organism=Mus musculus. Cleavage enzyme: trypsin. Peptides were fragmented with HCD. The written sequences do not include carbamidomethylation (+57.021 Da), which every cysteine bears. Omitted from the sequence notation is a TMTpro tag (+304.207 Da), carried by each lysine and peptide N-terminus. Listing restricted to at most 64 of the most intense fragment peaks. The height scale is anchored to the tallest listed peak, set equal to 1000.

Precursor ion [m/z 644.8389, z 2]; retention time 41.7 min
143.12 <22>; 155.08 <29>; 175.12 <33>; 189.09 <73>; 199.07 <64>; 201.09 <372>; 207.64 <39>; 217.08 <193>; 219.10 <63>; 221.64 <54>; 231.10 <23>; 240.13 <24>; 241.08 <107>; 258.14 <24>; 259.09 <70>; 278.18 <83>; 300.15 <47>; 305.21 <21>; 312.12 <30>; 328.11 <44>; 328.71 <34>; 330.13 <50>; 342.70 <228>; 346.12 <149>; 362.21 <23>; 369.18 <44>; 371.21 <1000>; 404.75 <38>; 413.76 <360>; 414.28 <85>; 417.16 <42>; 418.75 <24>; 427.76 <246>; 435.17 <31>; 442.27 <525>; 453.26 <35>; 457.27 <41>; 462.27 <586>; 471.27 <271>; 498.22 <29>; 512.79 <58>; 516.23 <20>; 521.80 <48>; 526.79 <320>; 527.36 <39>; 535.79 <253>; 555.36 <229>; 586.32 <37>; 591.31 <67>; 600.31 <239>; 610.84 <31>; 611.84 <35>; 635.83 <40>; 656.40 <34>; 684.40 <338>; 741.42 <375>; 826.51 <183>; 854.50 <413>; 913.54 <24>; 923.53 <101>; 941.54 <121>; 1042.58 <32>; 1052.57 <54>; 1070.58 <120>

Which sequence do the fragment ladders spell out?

The precursor's neutral mass is 1287.663 Da, given m/z 644.8389 and charge 2+.

b ions in order from the N-terminus, measured from a proton (1.007):
b1 442.27: +441.26 = H with the terminal +304.21
b2 555.36: +113.09 = L/I
b3 684.40: +129.04 = E
b4 741.42: +57.02 = G
b5 854.50: +113.08 = L/I
b6 941.54: +87.04 = S
b7 1070.58: +129.04 = E
From the last b ion to the whole peptide (MH+ - H2O): 200.08 = a gap (could be A + E, in either order)

Reading, N- to C-terminus: HLEGLSE{200.08} (unresolved stretches are given as masses). L stands for leucine or isoleucine, which have the same mass.

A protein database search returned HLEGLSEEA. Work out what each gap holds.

200.08: EA, 200.080 by calculation
The whole peptide comes to 1287.663 Da, against 1287.663 measured.

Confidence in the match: 99%
Peak assignments: [(189.09, "int. SE-28"), (199.07, "int. SE-18"), (201.09, "y2-18"), (217.08, "int. SE"), (219.10, "y2"), (231.10, "int. EE-28"), (240.13, "int. GLS-18"), (241.08, "int. EE-18"), (258.14, "int. GLS"), (259.09, "int. EE"), (300.15, "int. LEG"), (305.21, "cleaved tag"), (328.11, "int. SEE-18"), (330.13, "y3-18"), (346.12, "int. SEE"), (362.21, "b4-18(2+)"), (371.21, "b4(2+)"), (414.28, "a1"), (417.16, "y4-18"), (418.75, "b5-18(2+)"), (427.76, "b5(2+)"), (435.17, "y4"), (442.27, "b1"), (462.27, "b6-18(2+)"), (471.27, "b6(2+)"), (526.79, "b7-18(2+)"), (527.36, "a2"), (535.79, "b7(2+)"), (555.36, "b2"), (591.31, "b8-18(2+)"), (600.31, "b8(2+)"), (635.83, "precursor-18(2+)"), (656.40, "a3"), (684.40, "b3"), (741.42, "b4"), (826.51, "a5"), (854.50, "b5"), (913.54, "a6"), (923.53, "b6-18"), (941.54, "b6"), (1042.58, "a7"), (1052.57, "b7-18"), (1070.58, "b7")]